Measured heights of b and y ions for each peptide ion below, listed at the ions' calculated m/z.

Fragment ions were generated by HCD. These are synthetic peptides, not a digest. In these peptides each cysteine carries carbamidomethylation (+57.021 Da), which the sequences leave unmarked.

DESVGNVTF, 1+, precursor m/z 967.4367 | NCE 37
166.086 10 y(1)
245.077 100 b(2)
267.134 24 y(2)
332.109 63 b(3)
431.177 3 b(4)
488.199 9 b(5)
602.242 4 b(6)
701.310 5 b(7)

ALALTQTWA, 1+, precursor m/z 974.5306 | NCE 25
185.128 6 b(2)
256.166 34 b(3)
276.134 9 y(2)
369.250 27 b(4)
377.182 15 y(3)
470.297 40 b(5)
505.241 28 y(4)
598.356 44 b(6)
606.288 25 y(5)
699.404 100 b(7)
719.372 8 y(6)
790.409 7 y(7)
885.483 37 b(8)

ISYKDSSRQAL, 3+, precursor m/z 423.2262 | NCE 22
132.102 7 y(1)
201.123 8 b(2)
203.139 2 y(2)
452.746 6 y(8)²⁺
533.270 3 b(9)²⁺
534.278 24 y(9)²⁺
568.788 18 b(10)²⁺
574.331 3 y(5)
577.794 100 y(10)²⁺
661.363 2 y(6)
776.390 5 y(7)
904.485 2 y(8)

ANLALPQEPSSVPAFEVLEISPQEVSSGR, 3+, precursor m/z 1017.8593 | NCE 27
186.087 4 b(2)
232.140 3 y(2)
299.171 18 b(3)
319.172 5 y(3)
370.208 34 b(4)
406.204 12 y(4)
430.217 9 y(8)²⁺
473.733 2 y(9)²⁺
483.293 46 b(5)
505.273 6 y(5)
634.315 3 y(6)
762.374 3 y(7)
837.446 13 b(8)
859.427 85 y(8)
922.973 2 y(17)²⁺
946.459 100 y(9)
1059.539 39 y(20)²⁺
1059.543 39 y(10)
1108.066 5 y(21)²⁺
1108.563 5 b(11)
1188.585 30 y(11)
1207.632 18 b(12)
1285.143 10 y(24)²⁺
1301.670 18 y(12)
1400.738 5 y(13)
1651.833 5 b(16)
1844.939 5 y(17)

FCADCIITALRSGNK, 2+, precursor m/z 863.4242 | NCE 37
147.113 10 y(1)
261.156 6 y(2)
308.106 57 b(2)
318.177 2 y(3)
379.143 13 b(3)
405.209 11 y(4)
494.170 23 b(4)
561.310 14 y(5)
654.201 6 b(5)
674.394 22 y(6)
745.432 34 y(7)
767.285 2 b(6)
789.890 2 y(14)²⁺
846.479 88 y(8)
959.563 100 y(9)
1072.647 33 y(10)
1232.678 33 y(11)
1347.705 20 y(12)
1418.742 24 y(13)

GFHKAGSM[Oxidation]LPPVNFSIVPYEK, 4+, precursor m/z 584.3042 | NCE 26
147.113 3 y(1)
205.097 1 b(2)
229.119 2 b(7)³⁺
268.639 4 y(4)²⁺
276.155 5 y(2)
318.174 4 y(5)²⁺
342.156 4 b(3)
348.176 5 b(10)³⁺
380.527 7 b(11)³⁺
413.550 1 b(12)³⁺
416.692 2 b(8)²⁺
418.232 1 y(7)²⁺
439.219 4 y(3)
451.564 5 b(13)³⁺
470.251 2 b(4)
473.234 27 b(9)²⁺
491.766 2 y(8)²⁺
500.587 6 b(14)³⁺
521.761 45 b(10)²⁺
529.598 5 b(15)³⁺
536.271 89 y(4)
541.288 3 b(5)
548.787 2 y(9)²⁺
570.287 11 b(11)²⁺
598.310 1 b(6)
619.821 58 b(12)²⁺
635.340 55 y(5)
676.843 100 b(13)²⁺
685.342 1 b(7)
695.374 2 y(12)²⁺
748.424 44 y(6)
750.377 12 b(14)²⁺
793.893 12 b(15)²⁺
832.377 1 b(8)
835.456 43 y(7)
850.435 4 b(16)²⁺
899.969 2 b(17)²⁺
945.461 11 b(9)
982.524 12 y(8)
1042.514 2 b(10)
1096.567 4 y(9)

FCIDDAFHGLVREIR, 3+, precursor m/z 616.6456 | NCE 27
175.119 1 y(1)
288.203 6 y(2)
308.106 29 b(2)
421.190 3 b(3)
421.764 1 y(7)²⁺
490.293 3 y(8)²⁺
536.217 2 b(4)
563.828 3 y(9)²⁺
599.346 12 y(10)²⁺
651.244 1 b(5)
656.860 14 y(11)²⁺
714.373 54 y(12)²⁺
770.915 100 y(13)²⁺
780.867 3 b(13)²⁺
850.930 18 y(14)²⁺